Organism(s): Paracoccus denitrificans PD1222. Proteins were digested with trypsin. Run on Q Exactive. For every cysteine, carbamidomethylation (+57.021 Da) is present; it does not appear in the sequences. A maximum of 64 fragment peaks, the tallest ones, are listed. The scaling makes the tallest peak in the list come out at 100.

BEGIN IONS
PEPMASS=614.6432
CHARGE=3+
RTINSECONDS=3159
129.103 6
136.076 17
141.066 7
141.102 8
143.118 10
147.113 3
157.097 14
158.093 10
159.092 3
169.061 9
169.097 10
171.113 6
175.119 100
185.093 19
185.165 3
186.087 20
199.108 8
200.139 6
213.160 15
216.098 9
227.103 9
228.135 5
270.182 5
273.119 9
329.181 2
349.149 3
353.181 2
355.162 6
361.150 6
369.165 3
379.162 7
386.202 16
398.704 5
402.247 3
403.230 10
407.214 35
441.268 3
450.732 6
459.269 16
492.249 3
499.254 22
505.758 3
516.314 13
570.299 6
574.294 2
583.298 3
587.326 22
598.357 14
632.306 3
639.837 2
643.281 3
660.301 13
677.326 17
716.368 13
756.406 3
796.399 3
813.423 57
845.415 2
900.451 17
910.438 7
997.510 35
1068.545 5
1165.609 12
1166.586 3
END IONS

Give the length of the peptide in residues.
The peptide has 17 residues.

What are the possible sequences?
ANYTNLPAPSPEQGLNR
Match confidence: very strong

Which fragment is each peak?
136.076: Y immonium; 141.102: int. PA-CO; 143.118: int. GL-CO; 157.097: int. PS-CO; 158.093: a2; 169.061: b2-NH3; 169.097: int. PA; 171.113: int. GL; 175.119: y1; 185.093: int. PS; 186.087: b2; 199.108: int. PE-CO; 200.139: int. NL-CO; 216.098: int. TN; 227.103: int. PE; 228.135: int. NL; 329.181: int. TNL; 349.149: b3; 353.181: int. PAPS; 355.162: int. PEQ; 361.150: int. NYT-H2O; 379.162: int. NYT; 398.704: y7-NH3^2+; 402.247: y3; 407.214: y7^2+; 450.732: y8^2+; 459.269: y4; 492.249: int. YTNL; 499.254: y9^2+; 570.299: y5-NH3; 574.294: y11-H2O^2+; 583.298: y11^2+; 587.326: y5; 639.837: y12^2+; 660.301: b6-NH3; 677.326: b6; 716.368: y6; 796.399: y7-NH3; 813.423: y7; 845.415: b8; 900.451: y8; 997.510: y9; 1068.545: y10; 1165.609: y11